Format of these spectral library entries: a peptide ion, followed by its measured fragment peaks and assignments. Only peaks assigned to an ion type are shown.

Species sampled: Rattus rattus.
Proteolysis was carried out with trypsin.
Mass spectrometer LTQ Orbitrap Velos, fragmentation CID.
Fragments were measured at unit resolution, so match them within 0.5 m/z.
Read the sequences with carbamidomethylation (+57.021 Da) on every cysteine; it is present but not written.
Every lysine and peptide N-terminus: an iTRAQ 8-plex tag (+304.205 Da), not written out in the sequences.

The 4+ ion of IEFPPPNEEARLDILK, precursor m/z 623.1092
396.43	84 b4^2+
418.41	49 b1
451.44	281 y1
452.39	39 y1 M+1
547.38	300 b2
548.35	60 b2 M+1
564.46	79 y2
565.47	30 y2 M+1
567.23	437 y12^3+ or y7^2+
599.61	903 y13^3+
648.76	213 y14^3+
666.55	35 a3
677.61	43 y3
694.51	999 b3
695.53	337 b3 M+1
753.23	53 y10^2+
791.59	55 b4
801.81	433 y11^2+
850.32	744 y12^2+
898.83	289 y13^2+
907.25	136 b13^2+
963.80	221 b14^2+
Reliability: confident

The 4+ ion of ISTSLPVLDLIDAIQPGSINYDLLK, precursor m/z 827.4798
418.34	235 b1
451.35	285 y1
564.45	157 y2
672.55	610 b10^2+
675.49	43 b4-H2O
677.58	94 y3
678.48	41 y3 M+1
693.40	98 b4
712.56	999 y10^2+
729.11	438 b11^2+
776.67	552 y11^2+
786.77	146 b12^2+
792.57	44 y4
832.94	47 y12^2+
868.59	63 y13^2+
878.80	514 b14^2+
926.26	530 y14^2+
942.54	47 b15^2+
955.64	41 y5
973.60	89 y15-H2O^2+
982.49	154 y15^2+ or b16-H2O^2+
1002.70	138 b7
1003.70	43 b7 M+1
1069.72	59 y6
1096.89	73 y17^2+
1115.84	67 b8
1230.73	188 b9
1231.74	84 b9 M+1
1423.73	90 y10
1424.83	60 y10 M+1
Reliability: confident

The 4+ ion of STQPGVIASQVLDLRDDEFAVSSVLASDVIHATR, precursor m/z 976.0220
484.35	196 y4
529.76	84 b8^2+
597.37	168 y5
621.41	227 b3
687.13	527 b11^2+
696.48	427 y6
697.55	131 y6 M+1
775.41	116 b5
811.59	262 y7
812.62	158 y7 M+1
857.59	117 b6-NH3 or b14^2+
874.65	310 b6
875.66	103 b6 M+1
898.55	849 y8
899.60	339 y8 M+1
951.65	84 y9-H2O
987.74	117 b7
1050.73	177 b17^2+
1058.83	121 b8
1082.66	999 y10
1083.72	441 y10 M+1
1115.14	511 b18^2+
1181.68	232 y11
1182.79	128 y11 M+1
1224.43	706 b20^2+
1268.73	105 y12
1273.87	305 b21^2+ or b10
1410.70	89 b24^2+
1709.62	85 b30^2+
Reliability: confident

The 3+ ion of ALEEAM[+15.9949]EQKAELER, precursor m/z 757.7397
304.29	77 y2
376.34	440 b1
417.33	177 y3
489.37	165 b2
546.33	145 y4
617.45	327 y5
618.43	397 b3
818.67	176 b5 or y11-H2O^2+
827.88	156 b9^2+ or y11^2+
892.16	81 y12^2+
948.77	281 y13^2+
984.33	999 b12^2+
1049.78	141 y6
Reliability: confident